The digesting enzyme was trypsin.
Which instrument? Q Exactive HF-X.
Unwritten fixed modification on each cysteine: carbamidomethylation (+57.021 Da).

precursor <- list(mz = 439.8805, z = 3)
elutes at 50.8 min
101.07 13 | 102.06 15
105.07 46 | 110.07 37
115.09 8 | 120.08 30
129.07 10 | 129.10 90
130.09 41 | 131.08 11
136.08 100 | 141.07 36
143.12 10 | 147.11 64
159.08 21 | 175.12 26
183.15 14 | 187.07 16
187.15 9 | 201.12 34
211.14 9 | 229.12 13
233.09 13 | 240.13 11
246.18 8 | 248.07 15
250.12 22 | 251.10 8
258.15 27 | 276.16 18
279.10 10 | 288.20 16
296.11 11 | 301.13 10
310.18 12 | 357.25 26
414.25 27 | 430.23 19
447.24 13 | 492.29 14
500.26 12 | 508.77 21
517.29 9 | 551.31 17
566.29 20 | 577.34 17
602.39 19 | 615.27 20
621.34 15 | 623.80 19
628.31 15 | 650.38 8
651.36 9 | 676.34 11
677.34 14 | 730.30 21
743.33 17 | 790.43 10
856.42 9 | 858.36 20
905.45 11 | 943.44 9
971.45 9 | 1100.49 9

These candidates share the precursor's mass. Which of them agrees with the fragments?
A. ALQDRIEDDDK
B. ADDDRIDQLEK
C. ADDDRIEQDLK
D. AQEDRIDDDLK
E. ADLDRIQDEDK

B. Compare the matched b and y ions: 2 for A, 7 for B, 5 for C, 2 for D and 4 for E.

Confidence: confident, 99%
Peak annotations: 147.11 y1+ | 276.16 y2+ | 517.29 y4+ | 508.77 y8++ | 566.29 y9++ | 623.80 y10++ | 187.07 b2+ | 129.10 y1-H2O+ | 130.09 y1-NH3+ | 258.15 y2-H2O+ | 500.26 y8-NH3++ | 159.08 a2+ | 101.07 imm. Q | 102.06 imm. E